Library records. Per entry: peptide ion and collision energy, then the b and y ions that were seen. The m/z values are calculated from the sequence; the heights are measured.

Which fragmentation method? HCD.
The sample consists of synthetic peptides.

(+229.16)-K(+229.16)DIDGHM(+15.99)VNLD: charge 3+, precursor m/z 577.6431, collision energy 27
247.129	17	y2
351.731	22	b2(2+)
361.172	13	y3
460.240	4	y4
465.787	39	b4(2+)
494.297	13	b5(2+)
562.827	100	b6(2+)
636.345	52	b7(2+)
685.879	35	b8(2+)
742.900	22	b9(2+)

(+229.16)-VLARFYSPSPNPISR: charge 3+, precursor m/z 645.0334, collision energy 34
175.119	49	y1
262.151	8	y2
329.239	15	b1
335.234	35	b4(2+)
342.195	13	y6(2+)
375.235	2	y3
385.711	3	y7(2+)
408.768	6	b5(2+)
434.238	13	y8(2+)
442.323	9	b2
472.288	22	y4
477.754	4	y9(2+)
490.300	9	b6(2+)
513.360	10	b3
533.816	24	b7(2+)
586.331	4	y5
625.858	56	b9(2+)
683.383	37	y6
731.406	100	b11(2+)
746.389	4	y13(2+)
770.416	12	y7
779.933	8	b12(2+)
802.931	20	y14(2+)
836.475	11	b13(2+)
867.468	45	y8
879.991	14	b14(2+)
954.500	16	y9
1117.564	5	y10
1250.709	3	b9
1264.632	5	y11

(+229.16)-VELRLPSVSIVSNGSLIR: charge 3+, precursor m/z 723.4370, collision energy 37
175.119	100	y1
288.203	6	y2
329.239	20	b1
364.237	57	b4(2+)
401.287	3	y3
420.779	8	b5(2+)
458.281	42	b2
488.319	4	y4
512.821	13	b7(2+)
545.341	20	y5
562.355	13	b8(2+)
571.365	13	b3
605.871	43	b9(2+)
659.383	28	y6
662.414	49	b10(2+)
664.880	3	y13(2+)
711.948	43	b11(2+)
727.466	4	b4
746.416	77	y7
755.464	25	b12(2+)
812.485	19	b13(2+)
840.996	39	b14(2+)
845.484	66	y8
856.015	82	y16(2+)
884.512	60	b15(2+)
920.536	27	y17(2+)
941.054	23	b16(2+)
958.568	25	y9
997.596	31	b17(2+)
1045.600	62	y10
1123.704	4	b8
1144.668	16	y11
1210.736	8	b9
1231.700	12	y12
1328.753	53	y13
1422.888	4	b11
1441.837	14	y14

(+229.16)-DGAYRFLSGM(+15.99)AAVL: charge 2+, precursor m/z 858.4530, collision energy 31
132.102	2	y1
231.170	11	y2
345.197	24	b1
402.219	2	b2
473.256	4	b3
526.790	4	b7(2+)
570.306	4	b8(2+)
598.817	3	b9(2+)
636.319	2	b4
664.333	2	y7
672.334	11	b10(2+)
707.853	31	b11(2+)
743.372	100	b12(2+)
792.420	4	b5
792.906	77	b13(2+)
1052.573	3	b7
1139.605	1	b8
1196.626	2	b9
1371.709	3	y13
1485.736	2	b12

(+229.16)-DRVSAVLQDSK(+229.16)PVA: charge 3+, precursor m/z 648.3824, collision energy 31
189.123	2	y2
251.153	3	b2(2+)
286.176	59	y3
344.203	3	b4(2+)
345.197	8	b1
379.722	6	b5(2+)
429.256	24	b6(2+)
485.798	40	b7(2+)
487.279	4	y7(2+)
501.298	1	b2
549.827	48	b8(2+)
607.341	100	b9(2+)
650.857	14	b10(2+)
730.466	32	y5
758.436	2	b5
799.975	3	y13(2+)
829.486	48	b11(2+)
845.493	19	y6
857.504	11	b6
970.588	4	b7
973.552	10	y7
1086.636	3	y8
1098.647	1	b8
1213.674	2	b9

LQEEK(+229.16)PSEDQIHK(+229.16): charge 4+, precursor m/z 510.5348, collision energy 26
242.150	24	b2
257.171	6	y2(2+)
313.713	1	y3(2+)
371.193	3	b3
376.276	5	y1
377.742	2	y4(2+)
394.882	5	y8(3+)
429.250	16	b5(2+)
435.256	3	y5(2+)
499.777	3	y6(2+)
513.335	13	y2
513.968	14	y9(3+)
543.293	4	y7(2+)
556.982	18	y10(3+)
591.819	87	y8(2+)
599.996	100	y11(3+)
626.419	2	y3
642.683	14	y12(3+)
857.493	1	b5

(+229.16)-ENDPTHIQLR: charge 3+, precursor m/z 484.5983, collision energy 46
175.119	39	y1
288.203	10	y2
333.706	10	y5(2+)
359.213	31	b1
384.230	1	y6(2+)
416.262	27	y3
473.256	39	b2
529.346	50	y4
588.283	100	b3
666.405	18	y5
685.335	4	b4
767.452	7	y6
786.383	5	b5
864.505	3	y7

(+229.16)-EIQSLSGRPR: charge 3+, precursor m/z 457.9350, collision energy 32
175.119	45	y1
214.640	3	y3(2+)
243.151	9	y4(2+)
272.172	42	y2
286.667	16	y5(2+)
343.209	11	y6(2+)
359.213	54	b1
386.725	14	y7(2+)
450.754	12	y8(2+)
472.297	85	b2
485.294	15	y4
507.296	38	y9(2+)
550.817	24	b8(2+)
572.326	80	y5
599.343	27	b9(2+)
600.355	78	b3
685.410	12	y6
687.387	100	b4
772.442	23	y7
800.472	9	b5
900.501	5	y8
944.525	3	b7